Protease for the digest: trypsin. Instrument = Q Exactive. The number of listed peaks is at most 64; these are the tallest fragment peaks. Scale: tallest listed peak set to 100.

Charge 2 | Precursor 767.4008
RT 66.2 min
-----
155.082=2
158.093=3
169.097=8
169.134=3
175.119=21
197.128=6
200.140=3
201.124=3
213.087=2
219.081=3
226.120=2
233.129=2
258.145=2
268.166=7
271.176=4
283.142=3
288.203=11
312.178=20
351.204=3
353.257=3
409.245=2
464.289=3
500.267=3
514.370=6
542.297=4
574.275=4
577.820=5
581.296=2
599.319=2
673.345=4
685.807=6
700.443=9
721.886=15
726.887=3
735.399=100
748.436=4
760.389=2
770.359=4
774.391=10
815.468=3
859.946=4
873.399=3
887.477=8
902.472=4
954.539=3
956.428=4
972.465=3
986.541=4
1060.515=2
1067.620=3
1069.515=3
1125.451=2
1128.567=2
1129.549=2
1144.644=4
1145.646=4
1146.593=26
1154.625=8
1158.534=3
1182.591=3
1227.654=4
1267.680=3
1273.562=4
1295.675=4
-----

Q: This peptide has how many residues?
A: Peptide length = 13 residues.

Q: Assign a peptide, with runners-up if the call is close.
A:
#1 M[+15.9949]AAC[+57.0215]LRDGEIILR (confidence 0.99)

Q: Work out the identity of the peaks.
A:
m/z 735.399: precursor-CH4SO²⁺
m/z 175.119: y1
m/z 288.203: y2
m/z 700.443: y6
m/z 514.370: y4
m/z 271.176: y2-NH3
m/z 770.359: b7-CH4SO
m/z 1227.654: y10-NH3
m/z 1295.675: b12-CH4SO
m/z 956.428: b9-CH4SO
m/z 1182.591: b11-CH4SO
m/z 815.468: y7
m/z 158.093: y1-NH3
m/z 219.081: b2
m/z 954.539: y8-NH3
m/z 1069.515: b10-CH4SO
m/z 1067.620: y9-NH3
m/z 155.082: b2-CH4SO
m/z 226.120: b3-CH4SO

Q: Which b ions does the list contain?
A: b2.

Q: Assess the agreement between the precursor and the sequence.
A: Theory gives m/z 767.3974; the error is then +4.4 ppm.

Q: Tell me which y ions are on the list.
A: y1, y2, y4, y6 and y7.